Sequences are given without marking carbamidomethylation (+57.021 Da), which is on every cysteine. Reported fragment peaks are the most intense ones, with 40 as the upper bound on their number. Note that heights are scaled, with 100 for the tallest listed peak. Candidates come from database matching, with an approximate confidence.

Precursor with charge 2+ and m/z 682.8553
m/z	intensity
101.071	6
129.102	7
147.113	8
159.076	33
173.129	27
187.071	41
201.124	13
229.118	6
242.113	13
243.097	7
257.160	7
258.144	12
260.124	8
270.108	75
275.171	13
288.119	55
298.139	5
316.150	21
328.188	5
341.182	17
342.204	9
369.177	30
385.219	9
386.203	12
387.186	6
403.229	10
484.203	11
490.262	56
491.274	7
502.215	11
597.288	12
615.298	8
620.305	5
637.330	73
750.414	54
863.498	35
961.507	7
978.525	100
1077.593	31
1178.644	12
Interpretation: DATVDLLFSQQK
Estimated confidence: firm
Also possible: -
PTMs: none
Molecular formula: C60H97N15O21
Theoretical neutral mass: 1363.6983 Da
Mass error: -1.7 ppm
Backbone bonds with an ion: 10 of 11
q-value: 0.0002
Residues whose order the peaks leave open: D1-A2
What each peak is:
101.071	6	Q immonium
129.102	7	y1-H2O
147.113	8	y1
159.076	33	a2
173.129	27	int TV-CO
187.071	41	b2
201.124	13	int TV
229.118	6	int DL
242.113	13	?
243.097	7	?
257.160	7	y2-H2O
258.144	12	y2-NH3
260.124	8	a3
270.108	75	b3-H2O
275.171	13	y2
288.119	55	b3
298.139	5	int TVD-H2O
316.150	21	int TVD
328.188	5	int VDL
341.182	17	?
342.204	9	int DLL
369.177	30	b4-H2O
385.219	9	y3-H2O
386.203	12	y3-NH3
387.186	6	b4
403.229	10	y3
484.203	11	b5-H2O
490.262	56	y4
491.274	7	?
502.215	11	b5
597.288	12	b6-H2O
615.298	8	b6
620.305	5	y5-NH3
637.330	73	y5
750.414	54	y6
863.498	35	y7
961.507	7	y8-NH3
978.525	100	y8
1077.593	31	y9
1178.644	12	y10

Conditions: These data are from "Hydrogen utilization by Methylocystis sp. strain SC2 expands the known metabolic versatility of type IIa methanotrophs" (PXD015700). The sample under study is from Methylocystis hydrogenophila. Recorded for this sample: strain: SC2; material: cells. Digestion protease: trypsin. For these measurements the instrument was Q Exactive.